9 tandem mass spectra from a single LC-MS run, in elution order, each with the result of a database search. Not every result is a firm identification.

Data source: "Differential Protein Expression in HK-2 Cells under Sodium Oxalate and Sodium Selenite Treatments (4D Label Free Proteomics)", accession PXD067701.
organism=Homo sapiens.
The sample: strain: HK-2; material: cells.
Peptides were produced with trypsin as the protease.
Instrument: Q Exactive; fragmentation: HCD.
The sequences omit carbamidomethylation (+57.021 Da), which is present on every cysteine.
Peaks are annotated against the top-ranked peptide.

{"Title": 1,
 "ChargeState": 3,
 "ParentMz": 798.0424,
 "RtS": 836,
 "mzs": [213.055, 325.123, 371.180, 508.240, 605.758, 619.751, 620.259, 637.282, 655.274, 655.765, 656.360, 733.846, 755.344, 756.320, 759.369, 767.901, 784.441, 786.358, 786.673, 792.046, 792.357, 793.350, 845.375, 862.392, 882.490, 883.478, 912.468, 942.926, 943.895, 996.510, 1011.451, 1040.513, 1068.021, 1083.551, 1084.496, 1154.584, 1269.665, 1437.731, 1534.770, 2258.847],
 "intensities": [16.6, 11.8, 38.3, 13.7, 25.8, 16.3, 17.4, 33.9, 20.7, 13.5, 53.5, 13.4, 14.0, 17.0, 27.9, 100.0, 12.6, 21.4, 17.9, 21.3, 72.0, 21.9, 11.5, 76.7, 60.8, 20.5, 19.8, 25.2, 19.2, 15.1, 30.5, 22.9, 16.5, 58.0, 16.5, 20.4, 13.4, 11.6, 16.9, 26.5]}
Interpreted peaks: 371.18 is b3 | 508.24 is b4 | 619.75 is b10²⁺ | 655.27 is b11²⁺ | 792.36 is prec-NH3³⁺ | 882.49 is y8 | 942.93 is y17²⁺ | 996.51 is y9 | 1011.45 is y18²⁺ | 1083.55 is y10 | 1154.58 is y11
Best candidate: CPLHSCVSCHASNPSNPRPSK (confidence 0.90)

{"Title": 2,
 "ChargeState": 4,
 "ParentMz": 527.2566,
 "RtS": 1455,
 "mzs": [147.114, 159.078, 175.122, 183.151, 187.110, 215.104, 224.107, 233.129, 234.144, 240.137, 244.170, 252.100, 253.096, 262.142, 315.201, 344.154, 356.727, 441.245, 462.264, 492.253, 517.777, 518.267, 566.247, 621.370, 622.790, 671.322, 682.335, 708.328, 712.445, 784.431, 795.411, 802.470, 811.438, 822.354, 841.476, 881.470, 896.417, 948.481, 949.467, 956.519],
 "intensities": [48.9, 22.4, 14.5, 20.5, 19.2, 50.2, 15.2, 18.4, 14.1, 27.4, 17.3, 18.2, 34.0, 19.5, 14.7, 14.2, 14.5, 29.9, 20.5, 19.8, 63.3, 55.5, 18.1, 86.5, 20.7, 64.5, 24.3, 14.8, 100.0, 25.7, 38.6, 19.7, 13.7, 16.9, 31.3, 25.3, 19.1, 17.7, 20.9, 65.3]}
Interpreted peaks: 159.08 is b2 | 175.12 is y1 | 344.15 is y8³⁺ | 492.25 is b5 | 566.25 is y9²⁺ | 622.79 is y10²⁺ | 671.32 is y11²⁺ | 822.35 is y6
Best candidate: TGAVYLCPLTAHKDDCER (confidence 0.90)

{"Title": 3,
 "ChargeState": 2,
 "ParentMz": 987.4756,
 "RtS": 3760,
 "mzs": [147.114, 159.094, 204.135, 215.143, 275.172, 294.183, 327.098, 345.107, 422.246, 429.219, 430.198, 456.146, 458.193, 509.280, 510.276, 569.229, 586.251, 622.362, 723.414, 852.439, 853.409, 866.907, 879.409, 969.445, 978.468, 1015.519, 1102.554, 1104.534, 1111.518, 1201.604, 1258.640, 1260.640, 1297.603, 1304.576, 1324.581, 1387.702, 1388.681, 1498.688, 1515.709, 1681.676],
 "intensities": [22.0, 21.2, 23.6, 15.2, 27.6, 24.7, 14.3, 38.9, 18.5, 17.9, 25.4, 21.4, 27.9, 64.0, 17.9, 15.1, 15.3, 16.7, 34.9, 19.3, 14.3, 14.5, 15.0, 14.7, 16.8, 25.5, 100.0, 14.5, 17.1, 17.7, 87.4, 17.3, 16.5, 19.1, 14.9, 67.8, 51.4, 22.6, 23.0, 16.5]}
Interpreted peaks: 147.11 is y1 | 159.09 is W immonium | 215.14 is b2 | 879.41 is y7 | 978.47 is prec-H2O²⁺ | 1111.52 is y9 | 1297.60 is y11 | 1681.68 is b15-H2O
Best candidate: TLEGEFSVTMWSSDEKK (confidence 0.90)

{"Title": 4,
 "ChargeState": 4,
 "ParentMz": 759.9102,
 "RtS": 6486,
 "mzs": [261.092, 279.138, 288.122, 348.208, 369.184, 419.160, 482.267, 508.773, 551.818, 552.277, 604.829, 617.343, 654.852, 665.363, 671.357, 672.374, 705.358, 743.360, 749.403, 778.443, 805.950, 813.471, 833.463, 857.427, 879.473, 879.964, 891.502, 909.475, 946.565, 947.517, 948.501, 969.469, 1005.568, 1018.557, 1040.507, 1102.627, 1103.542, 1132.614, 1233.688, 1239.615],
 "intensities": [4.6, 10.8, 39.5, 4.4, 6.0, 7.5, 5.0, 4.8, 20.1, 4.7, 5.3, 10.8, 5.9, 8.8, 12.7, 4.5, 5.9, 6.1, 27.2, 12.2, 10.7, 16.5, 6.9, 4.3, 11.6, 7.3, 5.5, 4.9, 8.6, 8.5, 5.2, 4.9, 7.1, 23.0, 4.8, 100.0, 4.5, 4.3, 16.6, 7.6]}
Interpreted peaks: 508.77 is y10²⁺ | 671.36 is y13²⁺ | 749.40 is y15²⁺ | 805.95 is y16²⁺ | 879.47 is y17²⁺ | 909.48 is b9
Best candidate: LPVQTSPEGLDAAFIGVPLDTGTSNRPGAR (confidence 0.60)

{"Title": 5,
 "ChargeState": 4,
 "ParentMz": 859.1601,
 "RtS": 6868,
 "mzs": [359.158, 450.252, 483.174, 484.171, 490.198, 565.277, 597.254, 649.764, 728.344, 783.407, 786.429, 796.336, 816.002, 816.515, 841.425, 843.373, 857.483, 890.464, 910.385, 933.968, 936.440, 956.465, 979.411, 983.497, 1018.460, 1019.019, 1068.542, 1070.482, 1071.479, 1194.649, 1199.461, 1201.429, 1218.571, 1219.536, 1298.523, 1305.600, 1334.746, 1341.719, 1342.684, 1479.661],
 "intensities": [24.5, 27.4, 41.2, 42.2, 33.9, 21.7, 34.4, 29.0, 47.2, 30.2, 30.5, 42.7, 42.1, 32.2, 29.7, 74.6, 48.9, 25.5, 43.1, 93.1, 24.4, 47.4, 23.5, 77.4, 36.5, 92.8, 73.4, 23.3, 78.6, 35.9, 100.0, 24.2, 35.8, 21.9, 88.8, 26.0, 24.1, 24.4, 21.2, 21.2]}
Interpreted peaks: 359.16 is b4 | 450.25 is y3 | 490.20 is b5 | 565.28 is y4 | 728.34 is y5 | 843.37 is y6 | 936.44 is y16-H2O²⁺ | 956.47 is y7 | 979.41 is b10-H2O | 1071.48 is y8 | 1218.57 is y9 | 1305.60 is y10 | 1479.66 is y12
Best candidate: SAAEMYGSVTEHPSPSPLLSSSFDLDYDFQR (confidence 0.90)

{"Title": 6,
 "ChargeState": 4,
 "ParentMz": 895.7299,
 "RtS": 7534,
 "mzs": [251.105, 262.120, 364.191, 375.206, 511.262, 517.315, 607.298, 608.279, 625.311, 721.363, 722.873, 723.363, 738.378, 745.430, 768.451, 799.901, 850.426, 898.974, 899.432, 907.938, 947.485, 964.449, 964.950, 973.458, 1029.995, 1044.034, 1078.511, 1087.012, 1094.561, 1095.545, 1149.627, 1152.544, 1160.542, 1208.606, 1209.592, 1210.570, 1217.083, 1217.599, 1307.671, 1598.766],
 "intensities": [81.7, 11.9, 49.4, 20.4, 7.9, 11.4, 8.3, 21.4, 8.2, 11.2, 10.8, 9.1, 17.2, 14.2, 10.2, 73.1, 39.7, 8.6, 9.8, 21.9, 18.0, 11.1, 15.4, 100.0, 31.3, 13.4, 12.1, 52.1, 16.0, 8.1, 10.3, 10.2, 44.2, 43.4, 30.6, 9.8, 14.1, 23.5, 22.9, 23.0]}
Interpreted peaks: 738.38 is y13-H2O²⁺ | 768.45 is b13²⁺ | 1044.03 is b17²⁺ | 1149.63 is y10 | 1598.77 is y27-NH3²⁺
Best candidate: LRPLSYQNTHLVLICYDVMNPTSYDNVLIK (confidence 0.60)

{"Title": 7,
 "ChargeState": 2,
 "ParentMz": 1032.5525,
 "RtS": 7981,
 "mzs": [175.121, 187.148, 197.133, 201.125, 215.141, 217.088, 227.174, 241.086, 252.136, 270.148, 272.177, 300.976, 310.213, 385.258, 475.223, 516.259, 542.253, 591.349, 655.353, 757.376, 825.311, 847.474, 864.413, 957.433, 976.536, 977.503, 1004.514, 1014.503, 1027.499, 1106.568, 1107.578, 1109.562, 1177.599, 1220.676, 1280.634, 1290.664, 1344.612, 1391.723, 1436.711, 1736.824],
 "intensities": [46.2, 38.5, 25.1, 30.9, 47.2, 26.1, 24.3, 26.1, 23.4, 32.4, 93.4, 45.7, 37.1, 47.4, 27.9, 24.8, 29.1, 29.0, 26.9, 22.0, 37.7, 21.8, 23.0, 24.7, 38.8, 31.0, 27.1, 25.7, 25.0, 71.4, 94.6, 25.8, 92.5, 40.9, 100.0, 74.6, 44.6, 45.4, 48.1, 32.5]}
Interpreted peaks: 187.15 is a2 | 215.14 is b2 | 310.21 is b3-H2O | 591.35 is y5 | 1106.57 is y9 | 1107.58 is y9 isotope | 1177.60 is y10 | 1290.66 is y11 | 1391.72 is y12 | 1736.82 is y15
Best candidate: LTISEETLANNTWSLMLK (confidence 0.90)

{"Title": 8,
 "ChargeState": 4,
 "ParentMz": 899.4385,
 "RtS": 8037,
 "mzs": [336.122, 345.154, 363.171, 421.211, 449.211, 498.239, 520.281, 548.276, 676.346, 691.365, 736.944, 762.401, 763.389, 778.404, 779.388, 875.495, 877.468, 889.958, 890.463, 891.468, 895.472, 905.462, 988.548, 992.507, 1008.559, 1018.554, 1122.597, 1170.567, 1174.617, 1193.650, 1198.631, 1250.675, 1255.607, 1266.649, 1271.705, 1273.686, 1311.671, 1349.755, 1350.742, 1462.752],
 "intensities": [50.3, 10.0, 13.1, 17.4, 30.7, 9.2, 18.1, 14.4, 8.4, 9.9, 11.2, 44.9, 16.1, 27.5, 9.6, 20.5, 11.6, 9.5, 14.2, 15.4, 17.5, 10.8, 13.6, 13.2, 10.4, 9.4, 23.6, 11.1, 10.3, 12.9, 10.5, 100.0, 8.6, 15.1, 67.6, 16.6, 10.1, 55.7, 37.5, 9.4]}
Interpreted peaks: 691.37 is y7 | 778.40 is y8 | 891.47 is y9 | 992.51 is y10 | 1170.57 is b10 | 1266.65 is b11-NH3
Best candidate: GLIDHQTYLELSEQECEWEEITISSSDGVVK (confidence 0.60)

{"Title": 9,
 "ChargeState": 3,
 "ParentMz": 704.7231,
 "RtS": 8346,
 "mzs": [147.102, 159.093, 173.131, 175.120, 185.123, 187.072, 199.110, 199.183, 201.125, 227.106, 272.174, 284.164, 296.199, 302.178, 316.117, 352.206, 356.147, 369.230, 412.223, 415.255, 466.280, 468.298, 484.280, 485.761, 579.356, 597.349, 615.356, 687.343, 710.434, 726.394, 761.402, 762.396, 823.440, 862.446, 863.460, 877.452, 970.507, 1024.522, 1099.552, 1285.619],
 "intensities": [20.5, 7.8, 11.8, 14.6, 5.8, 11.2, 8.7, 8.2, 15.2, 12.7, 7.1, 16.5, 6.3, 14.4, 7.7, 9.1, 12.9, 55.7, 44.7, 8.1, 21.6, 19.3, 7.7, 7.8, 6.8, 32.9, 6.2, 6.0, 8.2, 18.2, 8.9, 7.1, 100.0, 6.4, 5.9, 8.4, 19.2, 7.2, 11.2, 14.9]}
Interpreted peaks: 173.13 is internal SL-CO | 175.12 is y1 | 187.07 is internal GE | 199.11 is internal PE-CO | 201.13 is internal SL | 227.11 is internal PE | 272.17 is y2 | 284.16 is b3-H2O | 302.18 is b3 | 316.12 is internal GEE | 352.21 is y3-NH3 | 356.15 is internal PEE | 369.23 is y3 | 412.22 is y7²⁺ | 415.26 is b4 | 468.30 is y4 | 485.76 is y8²⁺ | 726.39 is y6 | 823.44 is y7 | 970.51 is y8 | 1099.55 is y9 | 1285.62 is y11
Best candidate: TSLILSLVGEEFPEEVPPR (confidence 0.99)